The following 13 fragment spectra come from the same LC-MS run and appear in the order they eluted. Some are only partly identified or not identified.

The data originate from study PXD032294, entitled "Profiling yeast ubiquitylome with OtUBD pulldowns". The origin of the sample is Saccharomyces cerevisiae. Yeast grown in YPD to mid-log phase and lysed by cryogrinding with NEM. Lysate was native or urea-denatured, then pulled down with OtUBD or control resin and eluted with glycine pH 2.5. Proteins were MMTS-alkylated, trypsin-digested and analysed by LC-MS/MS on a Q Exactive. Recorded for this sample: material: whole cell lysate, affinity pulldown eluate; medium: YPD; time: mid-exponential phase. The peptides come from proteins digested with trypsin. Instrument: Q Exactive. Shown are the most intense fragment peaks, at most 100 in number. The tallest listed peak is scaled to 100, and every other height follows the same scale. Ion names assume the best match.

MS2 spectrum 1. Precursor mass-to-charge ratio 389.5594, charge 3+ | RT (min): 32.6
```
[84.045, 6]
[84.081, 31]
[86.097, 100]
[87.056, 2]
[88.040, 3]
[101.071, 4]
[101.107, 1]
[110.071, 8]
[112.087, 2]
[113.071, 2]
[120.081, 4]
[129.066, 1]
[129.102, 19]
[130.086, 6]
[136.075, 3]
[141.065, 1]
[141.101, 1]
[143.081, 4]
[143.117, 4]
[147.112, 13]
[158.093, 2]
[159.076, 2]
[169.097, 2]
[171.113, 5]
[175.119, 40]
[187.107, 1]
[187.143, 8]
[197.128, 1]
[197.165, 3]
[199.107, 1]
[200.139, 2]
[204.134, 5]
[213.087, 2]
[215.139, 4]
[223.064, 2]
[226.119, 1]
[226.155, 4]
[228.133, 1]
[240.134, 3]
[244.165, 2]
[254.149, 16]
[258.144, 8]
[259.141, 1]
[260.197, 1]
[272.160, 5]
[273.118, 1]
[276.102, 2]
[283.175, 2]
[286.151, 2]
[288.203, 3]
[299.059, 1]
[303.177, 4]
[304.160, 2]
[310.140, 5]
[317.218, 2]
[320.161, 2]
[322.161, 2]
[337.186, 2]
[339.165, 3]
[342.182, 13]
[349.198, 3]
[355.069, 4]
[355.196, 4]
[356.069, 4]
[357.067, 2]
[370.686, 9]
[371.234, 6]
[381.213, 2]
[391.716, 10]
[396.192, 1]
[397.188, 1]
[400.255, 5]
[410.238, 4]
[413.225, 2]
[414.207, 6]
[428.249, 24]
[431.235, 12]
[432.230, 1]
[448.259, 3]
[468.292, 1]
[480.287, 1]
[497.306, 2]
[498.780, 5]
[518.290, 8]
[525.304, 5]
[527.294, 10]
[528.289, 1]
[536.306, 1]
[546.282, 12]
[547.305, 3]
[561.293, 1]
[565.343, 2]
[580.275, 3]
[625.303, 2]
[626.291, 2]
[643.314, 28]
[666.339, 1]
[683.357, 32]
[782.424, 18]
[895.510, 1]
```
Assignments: 84.05 -> imm(E-H2O), 86.10 -> imm(L/I), 110.07 -> imm(H), 112.09 -> imm(R-NH3), 141.07 -> internal-GT-H2O, 143.12 -> a2, 158.09 -> y1-NH3, 159.08 -> internal-GT, 171.11 -> b2, 175.12 -> y1, 187.14 -> internal-TI-CO, 197.13 -> internal-TI-H2O, 215.14 -> internal-TI, 244.17 -> a3, 254.15 -> b3-H2O, 272.16 -> b3, 286.15 -> y2-H2O, 304.16 -> y2, 342.18 -> y4++, 391.72 -> y5++, 448.26 -> y6++, 498.78 -> y7++, 518.29 -> y8-H2O++, 527.29 -> y8++, 528.29 -> y3-H2O, 683.36 -> y4, 782.42 -> y5, 895.51 -> y6
Assignment: IGTIVHK(+114.04)ER
Confidence: probable
Mods: a diglycine remnant of ubiquitin on K7; Monoisotopic mass: 1165.6568 Da; Cleavages seen: 7 of 8; From protein: Small ribosomal subunit protein eS4B (RPS4B, P0CX36)

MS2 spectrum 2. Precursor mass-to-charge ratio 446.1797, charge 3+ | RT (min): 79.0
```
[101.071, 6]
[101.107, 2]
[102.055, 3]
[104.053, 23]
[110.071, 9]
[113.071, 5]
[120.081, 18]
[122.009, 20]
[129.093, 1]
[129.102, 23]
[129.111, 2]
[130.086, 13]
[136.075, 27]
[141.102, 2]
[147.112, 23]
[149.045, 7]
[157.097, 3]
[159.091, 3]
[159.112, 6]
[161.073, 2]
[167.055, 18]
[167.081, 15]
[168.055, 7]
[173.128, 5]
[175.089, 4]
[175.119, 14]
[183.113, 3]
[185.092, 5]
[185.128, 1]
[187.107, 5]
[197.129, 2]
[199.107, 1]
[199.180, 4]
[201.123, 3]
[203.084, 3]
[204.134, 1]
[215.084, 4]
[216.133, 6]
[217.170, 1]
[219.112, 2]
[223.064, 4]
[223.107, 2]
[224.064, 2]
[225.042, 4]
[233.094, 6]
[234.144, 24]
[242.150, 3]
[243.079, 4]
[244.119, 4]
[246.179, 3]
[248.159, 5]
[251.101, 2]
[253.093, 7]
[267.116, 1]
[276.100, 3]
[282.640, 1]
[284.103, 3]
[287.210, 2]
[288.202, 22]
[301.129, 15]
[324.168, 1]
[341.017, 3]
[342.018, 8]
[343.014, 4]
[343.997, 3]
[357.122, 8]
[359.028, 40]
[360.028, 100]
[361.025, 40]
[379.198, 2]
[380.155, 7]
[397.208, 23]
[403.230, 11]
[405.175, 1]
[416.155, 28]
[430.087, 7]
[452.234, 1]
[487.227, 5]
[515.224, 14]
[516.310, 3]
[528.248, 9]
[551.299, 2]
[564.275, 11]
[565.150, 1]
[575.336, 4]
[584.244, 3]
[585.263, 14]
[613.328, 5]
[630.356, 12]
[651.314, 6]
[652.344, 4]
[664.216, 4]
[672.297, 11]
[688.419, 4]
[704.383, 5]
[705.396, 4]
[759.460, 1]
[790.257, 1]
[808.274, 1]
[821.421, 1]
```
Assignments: 101.11 -> imm(K), 104.05 -> imm(M), 110.07 -> imm(H), 129.10 -> y1-H2O, 130.09 -> y1-NH3, 136.08 -> imm(Y), 147.11 -> y1, 199.11 -> y3++, 216.13 -> y2-H2O, 234.14 -> y2, 276.10 -> internal-SGM, 301.13 -> b2, 379.20 -> y3-H2O, 397.21 -> y3, 416.16 -> b3, 487.23 -> a4, 515.22 -> b4, 528.25 -> y4, 585.26 -> y5, 664.22 -> b5, 672.30 -> y6, 790.26 -> b7-H2O, 808.27 -> b7
Assignment: YHDVC(+45.99)SGMYSK as its M+1 isotope
Confidence: confident
Mods: methylthio (MMTS) blocking on C5; Monoisotopic mass: 1334.5094 Da; Cleavages seen: 9 of 10; From protein: Uncharacterized membrane protein YHL071W (YHL017W, P38745)

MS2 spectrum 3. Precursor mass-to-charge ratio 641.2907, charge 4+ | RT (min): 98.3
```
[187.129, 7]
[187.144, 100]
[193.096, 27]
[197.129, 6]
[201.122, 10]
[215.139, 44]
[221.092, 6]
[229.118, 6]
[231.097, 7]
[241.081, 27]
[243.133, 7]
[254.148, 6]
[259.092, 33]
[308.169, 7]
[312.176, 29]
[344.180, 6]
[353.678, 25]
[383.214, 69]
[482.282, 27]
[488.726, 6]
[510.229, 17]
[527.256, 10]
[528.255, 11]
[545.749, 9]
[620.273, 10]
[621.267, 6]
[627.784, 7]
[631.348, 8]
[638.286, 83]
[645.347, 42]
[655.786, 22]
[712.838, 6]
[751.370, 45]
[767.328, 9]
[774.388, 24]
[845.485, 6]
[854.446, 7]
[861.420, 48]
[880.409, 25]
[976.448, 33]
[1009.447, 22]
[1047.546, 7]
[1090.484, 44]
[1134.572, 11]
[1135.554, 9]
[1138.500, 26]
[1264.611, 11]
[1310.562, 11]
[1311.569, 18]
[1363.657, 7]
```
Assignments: 193.10 -> internal-GY-CO, 215.14 -> internal-IE-CO, 221.09 -> internal-GY, 231.10 -> internal-EE-CO, 241.08 -> internal-EE-H2O, 243.13 -> internal-IE, 259.09 -> internal-EE, 308.17 -> b3, 312.18 -> y2, 383.21 -> y3, 482.28 -> y4, 488.73 -> y8++, 510.23 -> b5, 545.75 -> y9++, 620.27 -> b6-H2O, 621.27 -> b6-NH3, 638.29 -> b6, 645.35 -> y5, 655.79 -> y11++, 751.37 -> b7, 774.39 -> y6, 861.42 -> y7, 880.41 -> b8, 976.45 -> y8, 1009.45 -> b9, 1090.48 -> y9, 1138.50 -> b10, 1310.56 -> y11, 1311.57 -> y11 13C
Assignment: GLHSDQIEEELGYNDSEYVAHR as its M+1 isotope
Confidence: likely

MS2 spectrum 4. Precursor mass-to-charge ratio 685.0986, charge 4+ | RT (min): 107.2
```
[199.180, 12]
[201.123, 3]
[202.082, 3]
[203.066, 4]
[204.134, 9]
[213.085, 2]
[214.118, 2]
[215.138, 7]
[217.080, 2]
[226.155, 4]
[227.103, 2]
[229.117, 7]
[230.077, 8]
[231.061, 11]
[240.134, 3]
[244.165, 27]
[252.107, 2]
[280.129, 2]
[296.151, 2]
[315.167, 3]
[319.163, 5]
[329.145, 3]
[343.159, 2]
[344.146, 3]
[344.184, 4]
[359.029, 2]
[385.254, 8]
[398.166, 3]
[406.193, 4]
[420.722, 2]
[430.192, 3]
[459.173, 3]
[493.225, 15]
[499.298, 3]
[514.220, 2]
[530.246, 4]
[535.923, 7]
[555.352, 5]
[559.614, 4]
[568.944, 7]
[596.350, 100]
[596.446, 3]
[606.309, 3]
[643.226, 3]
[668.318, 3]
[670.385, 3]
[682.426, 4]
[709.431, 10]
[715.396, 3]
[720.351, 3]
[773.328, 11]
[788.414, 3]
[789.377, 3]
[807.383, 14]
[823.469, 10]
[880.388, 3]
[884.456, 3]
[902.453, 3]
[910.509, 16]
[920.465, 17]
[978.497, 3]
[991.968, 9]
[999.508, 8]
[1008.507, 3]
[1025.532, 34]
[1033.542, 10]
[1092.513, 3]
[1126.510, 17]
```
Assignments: 204.13 -> y2, 240.13 -> b2-NH3, 315.17 -> internal-LSN, 319.16 -> y3, 329.15 -> internal-QAE, 406.19 -> y4, 420.72 -> b7++, 493.23 -> y5, 535.92 -> b13+++, 568.94 -> b14+++, 606.31 -> y6, 720.35 -> y7, 789.38 -> y8-H2O, 807.38 -> y8, 902.45 -> y9-H2O, 920.47 -> y9, 1033.54 -> y10
Assignment: KQFEVAHQAEWHNVILSNISSN(+0.98)GK
Confidence: probable
Mods: deamidation on N22; Monoisotopic mass: 2736.3620 Da; Cleavages seen: 11 of 23; From protein: NET1-associated nuclear protein 1 (NAN1, Q02931)

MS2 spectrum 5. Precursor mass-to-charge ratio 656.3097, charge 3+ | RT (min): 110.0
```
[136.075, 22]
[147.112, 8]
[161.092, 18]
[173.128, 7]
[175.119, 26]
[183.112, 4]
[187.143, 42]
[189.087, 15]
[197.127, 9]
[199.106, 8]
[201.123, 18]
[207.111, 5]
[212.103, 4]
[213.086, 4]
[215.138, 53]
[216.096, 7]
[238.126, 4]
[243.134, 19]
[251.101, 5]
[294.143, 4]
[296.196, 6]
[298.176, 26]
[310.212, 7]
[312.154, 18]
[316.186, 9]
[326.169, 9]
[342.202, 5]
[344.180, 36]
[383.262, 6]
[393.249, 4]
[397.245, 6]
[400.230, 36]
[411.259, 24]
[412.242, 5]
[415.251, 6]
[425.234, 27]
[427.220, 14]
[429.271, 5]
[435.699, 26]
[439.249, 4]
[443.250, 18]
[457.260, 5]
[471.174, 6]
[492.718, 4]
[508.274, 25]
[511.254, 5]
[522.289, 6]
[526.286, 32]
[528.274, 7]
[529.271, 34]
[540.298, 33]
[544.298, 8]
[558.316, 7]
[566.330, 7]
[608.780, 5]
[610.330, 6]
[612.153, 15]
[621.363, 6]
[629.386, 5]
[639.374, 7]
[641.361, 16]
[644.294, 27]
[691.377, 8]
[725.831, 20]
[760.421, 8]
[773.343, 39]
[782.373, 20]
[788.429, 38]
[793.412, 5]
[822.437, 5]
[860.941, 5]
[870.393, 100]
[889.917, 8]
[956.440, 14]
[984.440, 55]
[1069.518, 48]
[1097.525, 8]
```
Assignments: no assignments
Assignment: no reliable match

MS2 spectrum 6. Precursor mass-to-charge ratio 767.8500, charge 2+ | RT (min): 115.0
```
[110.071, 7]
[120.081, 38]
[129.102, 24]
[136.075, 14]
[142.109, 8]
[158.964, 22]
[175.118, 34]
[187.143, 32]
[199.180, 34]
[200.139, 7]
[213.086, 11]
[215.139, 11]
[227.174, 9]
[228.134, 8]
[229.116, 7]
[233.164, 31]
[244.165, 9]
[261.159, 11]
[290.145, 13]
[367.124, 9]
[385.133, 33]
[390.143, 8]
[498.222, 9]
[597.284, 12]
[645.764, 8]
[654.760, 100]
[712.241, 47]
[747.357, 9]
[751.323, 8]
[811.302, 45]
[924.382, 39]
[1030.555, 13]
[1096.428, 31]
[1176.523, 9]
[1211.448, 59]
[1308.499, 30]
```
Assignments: 175.12 -> y1, 199.18 -> a2, 213.09 -> internal-PN(+0.98), 227.17 -> b2, 229.12 -> internal-DI, 290.15 -> y2, 385.13 -> internal-PN(+0.98)GD, 597.28 -> internal-PN(+0.98)GDIV, 645.76 -> y12-H2O++, 654.76 -> y12++, 712.24 -> y6, 811.30 -> y7, 924.38 -> y8, 1096.43 -> y10, 1211.45 -> y11, 1308.50 -> y12
Assignment: LLPN(+0.98)GDIVSC(+45.99)GEDR
Confidence: probable
Mods: deamidation on N4 and methylthio (MMTS) blocking on C10; Monoisotopic mass: 1533.6803 Da; Cleavages seen: 8 of 13; From protein: Protein DOA1 (DOA1, P36037)

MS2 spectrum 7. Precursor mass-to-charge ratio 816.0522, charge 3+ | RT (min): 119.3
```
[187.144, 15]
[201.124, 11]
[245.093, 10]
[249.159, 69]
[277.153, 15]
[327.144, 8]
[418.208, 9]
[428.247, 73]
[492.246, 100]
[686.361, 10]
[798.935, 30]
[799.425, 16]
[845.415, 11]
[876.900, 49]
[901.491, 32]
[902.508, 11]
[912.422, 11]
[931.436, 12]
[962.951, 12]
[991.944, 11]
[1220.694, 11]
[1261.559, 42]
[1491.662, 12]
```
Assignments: 245.09 -> internal-PM(+15.99), 249.16 -> a2, 277.15 -> b2, 428.25 -> y4-CH4SO, 492.25 -> y4, 876.90 -> y15++, 912.42 -> y16++, 962.95 -> y17++
Assignment: LYWGTAPTGRPHC(+45.99)GYFVPM(+15.99)TK as its M+2 isotope
Confidence: probable
Mods: methylthio (MMTS) blocking on C13 and oxidation on M19; Monoisotopic mass: 2443.1275 Da; Cleavages seen: 5 of 20; From protein: Tyrosine--tRNA ligase, cytoplasmic (TYS1, P36421)

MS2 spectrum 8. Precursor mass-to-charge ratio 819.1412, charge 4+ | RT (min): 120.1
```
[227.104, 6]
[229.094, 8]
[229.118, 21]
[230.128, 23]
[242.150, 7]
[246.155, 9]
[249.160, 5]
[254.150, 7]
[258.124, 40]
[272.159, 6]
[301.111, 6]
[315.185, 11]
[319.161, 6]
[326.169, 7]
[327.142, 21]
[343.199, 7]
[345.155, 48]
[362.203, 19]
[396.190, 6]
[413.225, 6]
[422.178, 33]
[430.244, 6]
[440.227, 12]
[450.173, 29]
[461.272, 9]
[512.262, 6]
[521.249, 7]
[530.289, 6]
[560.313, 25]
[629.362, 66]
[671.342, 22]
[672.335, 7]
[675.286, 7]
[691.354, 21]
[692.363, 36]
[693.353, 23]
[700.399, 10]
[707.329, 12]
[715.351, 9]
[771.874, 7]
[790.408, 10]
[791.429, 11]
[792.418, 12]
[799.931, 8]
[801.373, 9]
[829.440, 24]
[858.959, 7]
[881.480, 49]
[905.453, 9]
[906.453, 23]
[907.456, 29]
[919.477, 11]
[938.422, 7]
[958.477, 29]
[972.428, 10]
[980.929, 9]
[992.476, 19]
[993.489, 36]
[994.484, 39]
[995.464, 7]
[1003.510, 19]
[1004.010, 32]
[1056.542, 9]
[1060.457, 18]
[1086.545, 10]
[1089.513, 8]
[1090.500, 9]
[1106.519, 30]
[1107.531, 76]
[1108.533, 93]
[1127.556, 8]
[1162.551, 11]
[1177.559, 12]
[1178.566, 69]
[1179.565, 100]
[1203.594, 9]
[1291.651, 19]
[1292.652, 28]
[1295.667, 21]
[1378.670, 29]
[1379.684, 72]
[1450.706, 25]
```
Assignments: 315.19 -> y6++, 362.20 -> y3, 461.27 -> y4, 629.36 -> y6, 700.40 -> y7, 829.44 -> y8, 958.48 -> y9, 980.93 -> b17++, 1086.55 -> y10
Assignment: YSNNFEGEAPHVYHEVSIIQEEAPAVSQK as its M+1 isotope
Confidence: likely
Next best: YSN(+0.98)NFEGEAPHVYHEVSIIQEEAPAVSQK - unlikely
The 1 Da shift has two readings: isotope or deamidation.
From protein: Exocyst complex component SEC3 (SEC3, P33332)

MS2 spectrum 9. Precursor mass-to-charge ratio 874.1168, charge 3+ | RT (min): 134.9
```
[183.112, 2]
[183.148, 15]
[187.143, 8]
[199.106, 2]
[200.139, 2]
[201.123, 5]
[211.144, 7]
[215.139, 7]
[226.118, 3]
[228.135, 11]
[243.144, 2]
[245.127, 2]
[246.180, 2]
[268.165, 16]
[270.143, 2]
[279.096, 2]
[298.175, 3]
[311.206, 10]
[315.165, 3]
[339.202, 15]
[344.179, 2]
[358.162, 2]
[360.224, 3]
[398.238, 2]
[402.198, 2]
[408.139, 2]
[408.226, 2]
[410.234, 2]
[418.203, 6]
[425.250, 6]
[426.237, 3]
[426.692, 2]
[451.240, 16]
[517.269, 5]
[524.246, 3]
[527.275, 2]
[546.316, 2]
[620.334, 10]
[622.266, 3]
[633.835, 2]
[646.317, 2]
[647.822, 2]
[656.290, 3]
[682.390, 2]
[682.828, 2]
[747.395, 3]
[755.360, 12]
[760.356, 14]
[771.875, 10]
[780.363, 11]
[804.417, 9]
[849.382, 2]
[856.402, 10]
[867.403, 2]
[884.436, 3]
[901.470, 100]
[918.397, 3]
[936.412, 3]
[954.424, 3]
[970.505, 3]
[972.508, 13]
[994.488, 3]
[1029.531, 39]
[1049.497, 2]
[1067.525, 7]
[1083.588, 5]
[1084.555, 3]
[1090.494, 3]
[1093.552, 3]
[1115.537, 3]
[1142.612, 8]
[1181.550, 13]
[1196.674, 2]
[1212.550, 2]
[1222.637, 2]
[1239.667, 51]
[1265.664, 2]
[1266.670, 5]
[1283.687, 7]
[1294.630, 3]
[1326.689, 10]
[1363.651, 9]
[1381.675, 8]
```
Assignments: 183.11 -> internal-IS-H2O, 183.15 -> internal-PL-CO, 200.14 -> internal-LN-CO, 201.12 -> internal-IS, 211.14 -> internal-PL, 226.12 -> b2-NH3, 228.14 -> internal-LN, 243.14 -> b2, 246.18 -> y2, 268.17 -> internal-PLG, 298.18 -> internal-LSP, 315.17 -> internal-SLN, 339.20 -> internal-PLGA, 360.22 -> y3, 402.20 -> internal-SSLN, 425.25 -> b4-H3PO4, 451.24 -> y9++, 546.32 -> y5, 620.33 -> y13++, 647.82 -> b12++, 682.39 -> b7-H3PO4, 682.83 -> b13-NH3++, 747.40 -> y7, 780.36 -> b7, 804.42 -> y8, 849.38 -> b8-H2O, 867.40 -> b8, 884.44 -> y9-NH3, 901.47 -> y9, 936.41 -> b9-H2O, 954.42 -> b9, 972.51 -> y10, 994.49 -> b20++, 1029.53 -> y11, 1049.50 -> b10-H2O, 1067.53 -> b10, 1083.59 -> b11-H3PO4, 1142.61 -> y12, 1181.55 -> b11, 1196.67 -> b12-H3PO4, 1222.64 -> y13-NH3, 1239.67 -> y13, 1283.69 -> b13-H3PO4, 1294.63 -> b12, 1326.69 -> y14, 1363.65 -> b13-H2O, 1381.68 -> b13
Assignment: KNS(+79.97)ISGLSSLNLSPLGAPGNSSVNVK
Confidence: possible
Next best: KNSIS(+79.97)GLSSLNLSPLGAPGNSSVNVK - possible
Too few site-determining ions to place the modification firmly.
From protein: Arrestin-related trafficking adapter 3 (ALY2, P47029)

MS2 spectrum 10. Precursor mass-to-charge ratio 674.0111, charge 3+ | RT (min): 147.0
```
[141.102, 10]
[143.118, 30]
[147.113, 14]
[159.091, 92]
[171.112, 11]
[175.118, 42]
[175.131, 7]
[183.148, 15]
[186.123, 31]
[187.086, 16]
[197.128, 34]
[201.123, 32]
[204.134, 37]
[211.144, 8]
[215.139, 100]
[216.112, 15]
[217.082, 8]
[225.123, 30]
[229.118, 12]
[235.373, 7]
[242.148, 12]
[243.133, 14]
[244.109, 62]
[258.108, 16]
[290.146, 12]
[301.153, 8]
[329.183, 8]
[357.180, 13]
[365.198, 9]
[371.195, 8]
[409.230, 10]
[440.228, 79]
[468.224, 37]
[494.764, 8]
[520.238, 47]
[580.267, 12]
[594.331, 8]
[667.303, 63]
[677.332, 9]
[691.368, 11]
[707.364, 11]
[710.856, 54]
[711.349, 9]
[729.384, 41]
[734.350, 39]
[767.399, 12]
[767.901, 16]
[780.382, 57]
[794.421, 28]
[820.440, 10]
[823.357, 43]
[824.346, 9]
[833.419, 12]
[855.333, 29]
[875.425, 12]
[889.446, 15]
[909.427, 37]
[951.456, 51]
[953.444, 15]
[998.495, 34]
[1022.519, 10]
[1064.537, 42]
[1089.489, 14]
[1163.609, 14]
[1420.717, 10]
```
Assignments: 147.11 -> y1, 159.09 -> imm(W), 186.12 -> y2-H2O, 204.13 -> y2, 215.14 -> a2, 225.12 -> b2-H2O, 242.15 -> internal-IGA, 243.13 -> b2, 258.11 -> internal-GAE, 301.15 -> y3-H2O, 357.18 -> internal-GAEV, 371.20 -> internal-IGAE, 468.22 -> b4-H2O, 580.27 -> y5, 710.86 -> y13++, 767.40 -> y14++, 767.90 -> y14++ 13C, 823.36 -> y7, 951.46 -> y8, 1064.54 -> y9, 1163.61 -> y10, 1420.72 -> y13
Assignment: ELGWIGAEVIKNEFNDGK as its M+1 isotope
Confidence: confident
Mods: none; Monoisotopic mass: 2018.0109 Da; Cleavages seen: 10 of 17; From protein: Myosin-2 (MYO2, P19524)

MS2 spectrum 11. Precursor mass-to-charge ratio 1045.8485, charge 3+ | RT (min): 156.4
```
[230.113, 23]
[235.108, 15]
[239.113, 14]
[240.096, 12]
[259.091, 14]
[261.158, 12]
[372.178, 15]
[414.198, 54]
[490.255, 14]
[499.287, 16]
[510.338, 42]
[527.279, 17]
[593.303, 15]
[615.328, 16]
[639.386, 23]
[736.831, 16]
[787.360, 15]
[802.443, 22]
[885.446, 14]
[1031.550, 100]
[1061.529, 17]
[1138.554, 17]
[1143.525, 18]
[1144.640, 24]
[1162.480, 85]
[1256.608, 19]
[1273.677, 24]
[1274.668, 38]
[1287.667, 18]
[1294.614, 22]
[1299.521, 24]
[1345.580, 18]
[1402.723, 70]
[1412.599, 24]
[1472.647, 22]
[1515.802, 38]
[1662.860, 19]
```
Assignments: 230.11 -> internal-TQ, 259.09 -> internal-EE, 261.16 -> internal-FL, 372.18 -> internal-LEE, 414.20 -> b4, 499.29 -> a5, 510.34 -> y4, 527.28 -> b5, 639.39 -> y5, 736.83 -> b13++, 802.44 -> y6, 1031.55 -> y8, 1144.64 -> y9, 1273.68 -> y10, 1402.72 -> y11, 1472.65 -> b13, 1515.80 -> y12, 1662.86 -> y13
Assignment: IADNISKDENEDQFLEEITQYEHLIK as its M+1 isotope
Confidence: probable
Mods: none; Monoisotopic mass: 3133.5092 Da; Cleavages seen: 11 of 25; From protein: Nucleoporin NUP84 (NUP84, P52891)

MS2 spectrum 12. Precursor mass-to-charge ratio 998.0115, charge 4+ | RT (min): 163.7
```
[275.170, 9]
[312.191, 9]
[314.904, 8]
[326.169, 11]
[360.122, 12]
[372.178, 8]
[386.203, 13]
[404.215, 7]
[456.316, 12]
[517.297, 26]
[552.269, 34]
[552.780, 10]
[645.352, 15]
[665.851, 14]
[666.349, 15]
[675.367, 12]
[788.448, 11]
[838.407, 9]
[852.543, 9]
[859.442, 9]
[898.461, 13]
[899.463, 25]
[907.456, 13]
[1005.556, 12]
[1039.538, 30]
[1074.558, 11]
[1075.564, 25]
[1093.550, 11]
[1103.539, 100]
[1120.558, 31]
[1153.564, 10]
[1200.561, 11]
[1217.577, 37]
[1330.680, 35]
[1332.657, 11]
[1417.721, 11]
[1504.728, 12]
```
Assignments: 275.17 -> y2, 312.19 -> internal-PIT, 326.17 -> internal-PLD, 360.12 -> internal-PM(+15.99)D, 372.18 -> internal-IEE, 386.20 -> y3-H2O, 404.22 -> y3, 517.30 -> y4, 552.27 -> y9++, 645.35 -> y5, 859.44 -> y7, 1039.54 -> y9-CH4SO, 1103.54 -> y9, 1200.56 -> y10-NH3, 1217.58 -> y10, 1330.68 -> y11, 1332.66 -> y24-H2O++, 1417.72 -> y12, 1504.73 -> y13
Assignment: IAPITSDEN(+0.98)LHLPLPLDASIEEISSLNPM(+15.99)DVQLEQK as its M+2 isotope
Confidence: likely
Next best: IAPITSDENLHLPLPLDASIEEISSLNPM(+15.99)DVQLEQK as its M+3 isotope - unlikely
The 1 Da shift has two readings: isotope or deamidation.
From protein: Protein BCH1 (BCH1, Q05029)

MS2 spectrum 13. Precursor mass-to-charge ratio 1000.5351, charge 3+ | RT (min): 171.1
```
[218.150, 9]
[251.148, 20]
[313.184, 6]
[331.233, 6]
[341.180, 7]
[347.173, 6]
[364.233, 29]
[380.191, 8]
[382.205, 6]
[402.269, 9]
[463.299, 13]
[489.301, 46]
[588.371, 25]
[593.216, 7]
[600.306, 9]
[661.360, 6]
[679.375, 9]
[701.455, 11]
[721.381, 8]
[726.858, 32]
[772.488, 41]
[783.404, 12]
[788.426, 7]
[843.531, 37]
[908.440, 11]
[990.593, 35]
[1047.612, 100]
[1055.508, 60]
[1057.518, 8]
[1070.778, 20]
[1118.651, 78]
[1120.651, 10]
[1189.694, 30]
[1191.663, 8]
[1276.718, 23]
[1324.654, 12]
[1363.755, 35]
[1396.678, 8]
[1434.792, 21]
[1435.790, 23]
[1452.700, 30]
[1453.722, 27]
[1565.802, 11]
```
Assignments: 218.15 -> y2, 251.15 -> b2, 313.18 -> internal-AAGL, 331.23 -> y3, 341.18 -> internal-PTAA, 347.17 -> internal-AAGF, 364.23 -> b3, 402.27 -> y4, 463.30 -> b4, 489.30 -> y5, 588.37 -> y6, 661.36 -> b6-H2O, 679.38 -> b6, 701.46 -> y7, 726.86 -> b14++, 772.49 -> y8, 783.40 -> b15++, 843.53 -> y9, 908.44 -> b8, 990.59 -> y10, 1047.61 -> y11, 1055.51 -> b9, 1118.65 -> y12, 1189.69 -> y13, 1276.72 -> y14, 1324.65 -> b12, 1363.76 -> y15, 1434.79 -> y16, 1435.79 -> y16 13C, 1452.70 -> b14, 1565.80 -> b15
Assignment: LHIVSENN(+0.98)FPTAAGLASSAAGFAALVSAIAK
Confidence: possible
Next best: LHIVSEN(+0.98)NFPTAAGLASSAAGFAALVSAIAK - possible
Too few site-determining ions to place the modification firmly.
From protein: Diphosphomevalonate decarboxylase (MVD1, P32377)